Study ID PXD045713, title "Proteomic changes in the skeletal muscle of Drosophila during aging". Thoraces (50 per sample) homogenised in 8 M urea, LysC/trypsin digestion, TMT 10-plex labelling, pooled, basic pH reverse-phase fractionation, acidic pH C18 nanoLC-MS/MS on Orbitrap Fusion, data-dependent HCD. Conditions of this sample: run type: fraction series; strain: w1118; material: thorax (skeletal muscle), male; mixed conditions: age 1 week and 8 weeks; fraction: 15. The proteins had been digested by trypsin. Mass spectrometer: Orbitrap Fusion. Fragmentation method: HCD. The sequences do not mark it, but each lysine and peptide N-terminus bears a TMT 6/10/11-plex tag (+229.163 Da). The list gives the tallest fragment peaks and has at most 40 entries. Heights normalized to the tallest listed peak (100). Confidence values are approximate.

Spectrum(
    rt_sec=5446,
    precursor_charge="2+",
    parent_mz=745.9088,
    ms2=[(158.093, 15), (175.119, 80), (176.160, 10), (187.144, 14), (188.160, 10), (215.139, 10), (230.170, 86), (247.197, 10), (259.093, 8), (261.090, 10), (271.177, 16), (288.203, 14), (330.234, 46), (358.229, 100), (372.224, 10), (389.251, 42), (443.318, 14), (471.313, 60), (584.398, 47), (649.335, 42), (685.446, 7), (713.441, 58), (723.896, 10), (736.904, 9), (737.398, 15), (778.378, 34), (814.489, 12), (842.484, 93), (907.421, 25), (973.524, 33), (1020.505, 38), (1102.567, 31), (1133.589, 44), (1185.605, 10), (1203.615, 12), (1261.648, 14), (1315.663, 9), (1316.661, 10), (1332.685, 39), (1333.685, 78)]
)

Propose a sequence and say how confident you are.
- QLLEEMETLR 99%

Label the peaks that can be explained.
b1 = 358.229 | b5 = 842.484 | intact tag = 230.170 | y1 = 175.119 | b2 = 471.313 | b4 = 713.441 | b3 = 584.398 | a1 = 330.234 | y9 = 1133.589 | y3 = 389.251 | y5 = 649.335 | y8 = 1020.505 | y6 = 778.378 | b6 = 973.524 | b7 = 1102.567 | y7 = 907.421 | y2-NH3 = 271.177 | precursor-NH3^2+ = 737.398 | y1-NH3 = 158.093 | TL-CO internal = 187.144 | y2 = 288.203 | a2 = 443.318 | a5 = 814.489 | b8 = 1203.615 | b8-H2O = 1185.605 | TL internal = 215.139 | EM internal = 261.090 | y3-NH3 = 372.224 | precursor-H2O^2+ = 736.904 | EE internal = 259.093 | a4 = 685.446